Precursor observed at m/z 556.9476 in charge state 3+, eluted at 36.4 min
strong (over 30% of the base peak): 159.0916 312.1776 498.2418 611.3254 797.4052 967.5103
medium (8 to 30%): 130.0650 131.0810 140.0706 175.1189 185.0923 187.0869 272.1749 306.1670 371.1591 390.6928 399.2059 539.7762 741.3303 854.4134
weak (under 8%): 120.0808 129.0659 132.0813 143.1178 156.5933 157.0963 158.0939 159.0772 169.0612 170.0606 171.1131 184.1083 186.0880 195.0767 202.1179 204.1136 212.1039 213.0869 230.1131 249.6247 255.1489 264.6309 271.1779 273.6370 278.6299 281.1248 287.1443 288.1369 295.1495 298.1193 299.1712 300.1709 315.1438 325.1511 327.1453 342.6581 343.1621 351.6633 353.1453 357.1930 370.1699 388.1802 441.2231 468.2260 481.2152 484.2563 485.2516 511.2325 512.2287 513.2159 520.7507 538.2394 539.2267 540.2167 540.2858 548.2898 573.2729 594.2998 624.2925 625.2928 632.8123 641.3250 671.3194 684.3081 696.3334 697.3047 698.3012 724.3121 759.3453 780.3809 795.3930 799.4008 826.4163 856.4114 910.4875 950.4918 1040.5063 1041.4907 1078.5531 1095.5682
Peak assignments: y1 at 175.1189 | y2 at 312.1776 | y2^2 at 156.5933 | y3 at 441.2231 | y4 at 498.2418 | y4^2 at 249.6247 | y5 at 611.3254 | y5^2 at 306.1670 | y6 at 797.4052 | y6^2 at 399.2059 | y7 at 910.4875 | y8 at 967.5103 | y8^2 at 484.2563 | y9 at 1095.5682 | y9^2 at 548.2898 | y10^2 at 641.3250 | b2 at 230.1131 | b4 at 388.1802 | b7 at 759.3453 | y1-NH3 at 158.0939 | y2-NH3 at 295.1495 | y4-NH3 at 481.2152 | y5-NH3 at 594.2998 | y6-NH3 at 780.3809 | y6-NH3^2 at 390.6928 | y8-NH3 at 950.4918 | y9-NH3 at 1078.5531 | y9-NH3^2 at 539.7762 | y10-NH3^2 at 632.8123 | b2-H2O at 212.1039 | b2-NH3 at 213.0869 | b4-H2O at 370.1699 | b4-NH3 at 371.1591 | b6-H2O at 684.3081 | b7-H2O at 741.3303 | b8-H2O at 854.4134 | a2 at 202.1179 | internal TG-CO at 131.0810 | internal GI-CO at 143.1178 | internal TG at 159.0772 | internal GI at 171.1131 | internal QG at 186.0880 | internal IW-CO at 272.1749 | internal QGI at 299.1712 | internal IW at 300.1709 | internal WQ at 315.1438 | internal GIW at 357.1930 | internal WQGI at 485.2516 | Imm-W at 159.0916
Peptide: QTGTWQGIWLGEHR [0.99]
Formula: C75H109N23O21
Error: +2.5 ppm
Backbone bonds with an ion: 11 of 13
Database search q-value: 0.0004
Protein match: UPF0047 protein YjbQ (yjbQ, P0AF49)
Species: Escherichia coli
Observed mass: 1667.821 Da

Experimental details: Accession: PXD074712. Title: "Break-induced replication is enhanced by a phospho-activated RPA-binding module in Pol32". The study's record names Escherichia coli and Saccharomyces cerevisiae. Sample details: material: recombinant Trx-Pol32 RBM (aa 248-264) fusion protein expressed in E. coli; treatment: in vitro kinase reaction with TAP-tagged Rim11. Proteolytic enzyme: trypsin. The instrument in this experiment was Orbitrap Exploris 480; ions were fragmented by HCD.